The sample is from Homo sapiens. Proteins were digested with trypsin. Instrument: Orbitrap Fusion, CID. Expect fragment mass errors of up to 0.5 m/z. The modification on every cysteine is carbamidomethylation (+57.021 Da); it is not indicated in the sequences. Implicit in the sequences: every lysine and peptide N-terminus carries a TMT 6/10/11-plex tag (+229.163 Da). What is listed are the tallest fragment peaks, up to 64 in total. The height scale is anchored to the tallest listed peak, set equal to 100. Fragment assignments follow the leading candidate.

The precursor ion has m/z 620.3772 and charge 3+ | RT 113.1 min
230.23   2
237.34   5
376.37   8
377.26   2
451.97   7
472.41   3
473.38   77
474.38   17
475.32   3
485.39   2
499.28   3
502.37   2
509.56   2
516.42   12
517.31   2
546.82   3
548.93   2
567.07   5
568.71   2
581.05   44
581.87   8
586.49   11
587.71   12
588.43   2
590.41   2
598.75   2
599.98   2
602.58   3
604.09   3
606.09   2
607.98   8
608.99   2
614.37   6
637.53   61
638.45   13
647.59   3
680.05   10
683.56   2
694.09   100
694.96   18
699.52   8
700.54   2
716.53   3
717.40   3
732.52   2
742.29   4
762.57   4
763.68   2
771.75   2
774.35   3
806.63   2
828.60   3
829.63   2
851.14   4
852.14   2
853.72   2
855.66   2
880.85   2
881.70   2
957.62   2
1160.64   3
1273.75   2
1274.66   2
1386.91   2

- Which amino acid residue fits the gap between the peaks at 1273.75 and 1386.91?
  The gap is 113.16, which matches leucine or isoleucine (L/I), residue mass 113.08.

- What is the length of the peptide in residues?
  Number of residues: 12.

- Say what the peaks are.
  237.34 → y2^2
376.37 → y1
377.26 → y1 13C
451.97 → b6^2
473.38 → y2
474.38 → y2 13C
516.42 → b7^2
581.05 → b8^2
586.49 → y3
590.41 → b3
637.53 → b9^2
694.09 → b10^2
699.52 → y4
700.54 → y4 13C
774.35 → b5
828.60 → y5
829.63 → y5 13C
957.62 → y6
1160.64 → b8
1273.75 → b9
1274.66 → b9 13C
1386.91 → b10

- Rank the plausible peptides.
    RGFLAQEELLPK	very strong, 99%

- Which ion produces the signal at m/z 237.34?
  m/z 237.34 corresponds to y2^2, i.e. the last 2 residues (PK), charge 2+.

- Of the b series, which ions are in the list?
  b3, b5, b6, b7, b8, b9 and b10.